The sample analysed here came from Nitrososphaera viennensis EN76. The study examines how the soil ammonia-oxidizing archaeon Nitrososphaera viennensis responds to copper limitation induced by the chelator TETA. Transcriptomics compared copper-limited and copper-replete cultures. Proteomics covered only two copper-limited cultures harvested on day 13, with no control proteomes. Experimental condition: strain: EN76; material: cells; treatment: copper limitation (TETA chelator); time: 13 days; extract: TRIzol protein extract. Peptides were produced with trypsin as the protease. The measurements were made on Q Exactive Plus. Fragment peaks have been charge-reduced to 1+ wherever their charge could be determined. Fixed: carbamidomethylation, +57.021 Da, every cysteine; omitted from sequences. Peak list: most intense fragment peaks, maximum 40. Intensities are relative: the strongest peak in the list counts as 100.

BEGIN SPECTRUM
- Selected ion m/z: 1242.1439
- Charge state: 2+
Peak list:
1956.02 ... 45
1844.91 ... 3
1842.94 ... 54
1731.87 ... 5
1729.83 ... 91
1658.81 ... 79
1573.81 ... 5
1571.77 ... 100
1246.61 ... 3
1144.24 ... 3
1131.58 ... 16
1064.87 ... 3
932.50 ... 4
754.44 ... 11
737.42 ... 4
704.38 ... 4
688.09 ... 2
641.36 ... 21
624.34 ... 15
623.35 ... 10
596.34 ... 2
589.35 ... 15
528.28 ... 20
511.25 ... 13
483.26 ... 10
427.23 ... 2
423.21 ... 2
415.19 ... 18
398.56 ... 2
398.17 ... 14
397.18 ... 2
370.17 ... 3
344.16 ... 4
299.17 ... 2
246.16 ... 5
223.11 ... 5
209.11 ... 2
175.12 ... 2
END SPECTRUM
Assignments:
175.12  y1 +R
246.16  y2 +A
589.35  y5 +MLV
704.38  y6 +D
1131.58  y10
1246.61  y11 +D
1571.77  y14 +PEV
1658.81  y15 +S
1729.83  y16 +A
1842.94  y17 +I
1956.02  y18 +L
344.16  b4
415.19  b5 +A
528.28  b6 +I
641.36  b7 +L
754.44  b8 +I
397.18  b5-H2O
398.17  b5-NH3
511.25  b6-NH3
623.35  b7-H2O
624.34  b7-NH3
737.42  b8-NH3
299.17  internal-NAI
Candidate sequences: {"TGANAILIASPEVDQAVEDMLVAR": 0.99}
Calculated monoisotopic mass: 2482.2737 Da | Error: -0.2 ppm | Cleavages seen: 13 of 23 | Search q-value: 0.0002 | Source protein: Putative chaperonin Hsp60/Cpn60/TCP-1 (NVIE_014730, A0A060HGG3) | Organism: Nitrososphaera viennensis | Neutral mass: 2482.273 Da | Residues the ladder does not order: T1-N4, P11-V13, Q15-E18, M20-V22